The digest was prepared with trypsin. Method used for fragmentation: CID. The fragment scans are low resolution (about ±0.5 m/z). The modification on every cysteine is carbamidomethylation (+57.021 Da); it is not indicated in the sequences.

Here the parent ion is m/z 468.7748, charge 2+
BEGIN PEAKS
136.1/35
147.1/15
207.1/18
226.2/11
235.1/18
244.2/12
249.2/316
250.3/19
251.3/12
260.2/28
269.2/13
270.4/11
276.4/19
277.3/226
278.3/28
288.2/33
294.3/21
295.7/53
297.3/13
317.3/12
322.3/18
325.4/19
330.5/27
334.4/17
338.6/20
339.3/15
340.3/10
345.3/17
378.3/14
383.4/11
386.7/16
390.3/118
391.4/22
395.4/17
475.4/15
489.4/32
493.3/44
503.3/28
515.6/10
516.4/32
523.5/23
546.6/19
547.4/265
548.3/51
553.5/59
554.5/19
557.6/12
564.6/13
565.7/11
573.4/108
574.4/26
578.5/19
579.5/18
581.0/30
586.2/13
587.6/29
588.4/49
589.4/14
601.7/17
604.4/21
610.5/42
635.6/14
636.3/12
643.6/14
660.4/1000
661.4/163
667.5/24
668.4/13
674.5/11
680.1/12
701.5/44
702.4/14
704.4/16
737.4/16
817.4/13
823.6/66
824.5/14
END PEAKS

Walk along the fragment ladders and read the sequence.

Precursor m/z 468.7748, charge 2+, neutral mass 935.535 Da.

y series, C-terminal residue first, counted from water plus a proton (19.018):
y ion 547.4: +528.4 = an open gap
y ion 660.4: +113.0 = L/I
y ion 823.6: +163.2 = Y
Subtract the last y ion from the whole peptide (MH+): 112.9 = L/I

Reading the b ions from the N-terminus, with a proton (1.007) as the start:
b2 277.3: +276.3 = a gap consistent with E + F, or E + M(+15.99), or L/I + Y
b3 390.3: +113.0 = L/I
b4 503.3: +113.0 = L/I
b5 574.4: +71.1 = A
Final b -> MH+ less water: 344.1 = an open gap

Partial sequence: LYLLA[344.1]. Each L may be isoleucine.

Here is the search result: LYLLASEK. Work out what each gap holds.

- SEK: calculated 344.170, observed 344.1
The peptide's calculated mass is 935.533 Da.

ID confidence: secure, 99%
Peak identities: 660.4 y6, 249.2 a2, 547.4 y5, 277.3 b2, 390.3 b3, 823.6 y7, 548.3 y5 isotope, 136.1 Imm-Y, 503.3 b4, 260.2 b2-NH3, 574.4 b5, 391.4 b3 isotope, 824.5 y7 isotope